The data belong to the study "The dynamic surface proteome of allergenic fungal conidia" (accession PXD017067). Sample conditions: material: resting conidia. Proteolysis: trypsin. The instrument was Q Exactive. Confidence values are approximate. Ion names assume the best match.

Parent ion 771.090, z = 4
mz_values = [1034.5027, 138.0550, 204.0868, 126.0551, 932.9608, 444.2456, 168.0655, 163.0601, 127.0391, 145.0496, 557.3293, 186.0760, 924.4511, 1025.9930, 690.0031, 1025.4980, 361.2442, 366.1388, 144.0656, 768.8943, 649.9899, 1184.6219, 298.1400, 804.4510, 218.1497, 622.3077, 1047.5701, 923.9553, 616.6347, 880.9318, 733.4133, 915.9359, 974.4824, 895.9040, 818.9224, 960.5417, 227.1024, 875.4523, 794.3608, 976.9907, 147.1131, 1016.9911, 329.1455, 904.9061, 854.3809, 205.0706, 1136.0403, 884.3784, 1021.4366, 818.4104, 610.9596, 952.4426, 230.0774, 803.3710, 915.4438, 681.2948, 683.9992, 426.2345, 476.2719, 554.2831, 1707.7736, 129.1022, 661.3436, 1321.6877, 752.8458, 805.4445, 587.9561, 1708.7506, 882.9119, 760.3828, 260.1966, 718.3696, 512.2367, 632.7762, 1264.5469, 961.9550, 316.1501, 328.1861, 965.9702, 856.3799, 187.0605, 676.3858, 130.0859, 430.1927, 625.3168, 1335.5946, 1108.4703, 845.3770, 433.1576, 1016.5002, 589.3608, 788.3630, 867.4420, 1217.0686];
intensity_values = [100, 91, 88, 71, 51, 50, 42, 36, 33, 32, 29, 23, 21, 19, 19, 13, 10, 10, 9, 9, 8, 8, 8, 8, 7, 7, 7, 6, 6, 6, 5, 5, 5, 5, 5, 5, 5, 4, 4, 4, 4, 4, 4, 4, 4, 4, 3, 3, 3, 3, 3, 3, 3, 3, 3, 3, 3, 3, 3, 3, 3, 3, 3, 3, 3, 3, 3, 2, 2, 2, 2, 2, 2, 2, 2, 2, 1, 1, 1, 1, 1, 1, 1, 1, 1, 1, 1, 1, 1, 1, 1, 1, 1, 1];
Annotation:
129.1022,y1-H2O
130.0859,y1-NH3
138.0550,ox HexNAc fragment
144.0656,ox HexNAc fragment
147.1131,y1
168.0655,ox HexNAc-2H2O
186.0760,ox HexNAc-H2O
204.0868,ox HexNAc
230.0774,b2
260.1966,y2
298.1400,SLD-H2O internal
316.1501,SLD internal
329.1455,b3
361.2442,y3
366.1388,ox HexHexNAc
430.1927,b4
476.2719,y4
589.3608,y5
622.3077,Y0+++
661.3436,y13++
676.3858,y6
681.2948,b6
690.0031,Y1+++
718.3696,y14++
733.4133,y7
752.8458,b15++
760.3828,y15-NH3++
768.8943,y15++
794.3608,b16-H2O++
803.3710,b16++
804.4510,y8
875.4523,y17++
932.9608,Y0++
960.5417,y10
1034.5027,Y1++
1047.5701,y11
1136.0403,Y2++
1184.6219,y12
1217.0686,Y3++
1321.6877,y13
Likeliest peptide: DN[Glycan:HexNAc2Hex5]VTNHHSGVAGSLDTIK 0.90
Modifications: an N-glycan of composition HexNAc2Hex5 on N2
Chemical formula: C123H201N27O64
Intensity explained: 56%
From protein: chitinase (AFUA_3G07160, A4D9F7)
Measured neutral mass: 3080.331 Da
Residues whose order the peaks leave open: G9-V10